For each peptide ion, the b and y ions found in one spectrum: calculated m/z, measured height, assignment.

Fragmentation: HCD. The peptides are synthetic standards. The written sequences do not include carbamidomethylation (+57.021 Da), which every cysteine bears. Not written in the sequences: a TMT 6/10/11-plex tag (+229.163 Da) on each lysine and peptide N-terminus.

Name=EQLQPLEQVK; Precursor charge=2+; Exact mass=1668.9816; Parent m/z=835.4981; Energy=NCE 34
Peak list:
(359.213,27) (b1)
(376.276,51) (y1)
(471.795,2) (y6^2)
(475.344,20) (y2)
(487.271,41) (b2)
(600.355,43) (b3)
(603.403,25) (y3)
(728.414,100) (b4)
(732.445,15) (y4)
(825.467,4) (b5)
(845.529,7) (y5)
(938.551,10) (b6)
(942.582,99) (y6)
(1067.593,15) (b7)
(1070.641,14) (y7)
(1183.725,12) (y8)
(1195.652,12) (b8)
(1294.720,13) (b9)
(1311.783,8) (y9)

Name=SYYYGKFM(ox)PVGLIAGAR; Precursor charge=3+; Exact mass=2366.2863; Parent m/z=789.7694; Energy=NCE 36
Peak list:
(175.119,60) (y1)
(246.156,4) (y2)
(303.178,11) (y3)
(317.202,40) (b1)
(374.215,16) (y4)
(427.266,2) (y9^2)
(480.266,36) (b2)
(487.299,10) (y5)
(574.318,2) (y11^2)
(600.383,6) (y6)
(610.839,63) (b6^2)
(643.329,40) (b3)
(657.404,33) (y7)
(684.374,63) (b7^2)
(756.473,11) (y8)
(757.891,39) (b8^2)
(781.458,10) (y13^2)
(806.392,24) (b4)
(853.525,100) (y9)
(863.414,10) (b5)
(884.463,12) (b11^2)
(941.005,15) (b12^2)
(944.521,13) (y15^2)
(997.547,9) (b13^2)
(1000.561,5) (y10)
(1097.095,7) (b16^2)
(1147.629,6) (y11)
(1220.672,5) (b6)
(1367.740,5) (b7)

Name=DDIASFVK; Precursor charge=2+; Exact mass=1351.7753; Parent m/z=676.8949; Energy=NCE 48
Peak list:
(345.197,24) (b1)
(376.276,22) (y1)
(460.224,100) (b2)
(475.344,7) (y2)
(573.308,17) (b3)
(622.413,3) (y3)
(644.345,13) (b4)
(709.445,3) (y4)
(731.377,10) (b5)
(780.482,2) (y5)
(878.446,2) (b6)